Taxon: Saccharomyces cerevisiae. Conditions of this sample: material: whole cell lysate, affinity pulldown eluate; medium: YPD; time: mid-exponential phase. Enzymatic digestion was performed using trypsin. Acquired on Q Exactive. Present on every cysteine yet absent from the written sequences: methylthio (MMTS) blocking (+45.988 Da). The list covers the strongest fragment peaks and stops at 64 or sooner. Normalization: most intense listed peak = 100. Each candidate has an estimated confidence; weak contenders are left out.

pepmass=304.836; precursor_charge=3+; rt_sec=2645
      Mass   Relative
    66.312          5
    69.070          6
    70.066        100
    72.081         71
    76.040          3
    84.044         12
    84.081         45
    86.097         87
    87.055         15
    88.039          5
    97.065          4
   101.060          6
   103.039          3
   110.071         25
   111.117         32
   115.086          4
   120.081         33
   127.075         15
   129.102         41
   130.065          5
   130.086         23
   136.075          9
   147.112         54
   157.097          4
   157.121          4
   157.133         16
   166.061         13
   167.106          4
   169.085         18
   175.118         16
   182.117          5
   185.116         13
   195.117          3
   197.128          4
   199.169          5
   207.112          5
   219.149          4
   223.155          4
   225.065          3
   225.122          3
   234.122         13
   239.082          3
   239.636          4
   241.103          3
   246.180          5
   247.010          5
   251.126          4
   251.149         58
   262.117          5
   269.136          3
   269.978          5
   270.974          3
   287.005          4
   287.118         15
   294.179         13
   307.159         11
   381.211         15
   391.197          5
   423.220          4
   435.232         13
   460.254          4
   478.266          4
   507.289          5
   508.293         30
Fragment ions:
147.112: y1 +K
294.179: y2 +F
381.211: y3 +S
478.266: y4 +P
239.636: y4 2+
251.149: b2 +LH
435.232: b4 +PS
129.102: y1-H2O
130.086: y1-NH3
460.254: y4-H2O
391.197: y7-H2O 2+
223.155: a2
70.066: immonium P
84.081: immonium K-NH3
86.097: immonium L/I
110.071: immonium H
120.081: immonium F
Candidate peptides:
#1 LHPSPSFK (prob. 99%)
Modifications: none | Formula: C43H65N11O11 | Matched intensity: 55% | Bond coverage: 5 of 7 | Protein match: Protein farnesyltransferase/geranylgeranyltransferase type-1 subunit alpha (RAM2, P29703) | Residues whose order the peaks leave open: L1-H2, P3-S4